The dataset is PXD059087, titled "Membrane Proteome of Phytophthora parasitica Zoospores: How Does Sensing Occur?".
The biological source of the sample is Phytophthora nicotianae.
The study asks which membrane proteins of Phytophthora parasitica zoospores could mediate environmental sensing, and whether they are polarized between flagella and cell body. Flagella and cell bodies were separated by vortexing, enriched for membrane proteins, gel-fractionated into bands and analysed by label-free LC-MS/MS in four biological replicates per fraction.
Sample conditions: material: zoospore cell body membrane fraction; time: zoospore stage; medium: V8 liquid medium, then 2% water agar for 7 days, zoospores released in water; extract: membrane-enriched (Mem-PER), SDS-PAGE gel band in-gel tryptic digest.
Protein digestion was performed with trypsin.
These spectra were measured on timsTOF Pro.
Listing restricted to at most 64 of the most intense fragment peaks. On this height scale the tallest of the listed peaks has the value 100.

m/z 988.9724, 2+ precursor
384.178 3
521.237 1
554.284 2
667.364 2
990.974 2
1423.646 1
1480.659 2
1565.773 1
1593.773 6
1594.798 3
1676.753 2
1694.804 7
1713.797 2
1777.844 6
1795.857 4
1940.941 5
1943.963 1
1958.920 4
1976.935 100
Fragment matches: p (1976.935); b16 (1694.804); b17-18 (1777.844); b15 (1593.773); b17 (1795.857); y3 (384.178); y6 (667.364); b14 (1480.659); y5 (554.284); b13 (1423.646); a15 (1565.773); b5 (521.237)
Candidates, best first:
1. YTAGQSC(cam)ADDKLLGITTY 90%
Modified residues: carbamidomethylation on C7; Formula: C85H133N21O31S; Monoisotopic mass: 1975.9197 Da; Matched intensity: 89%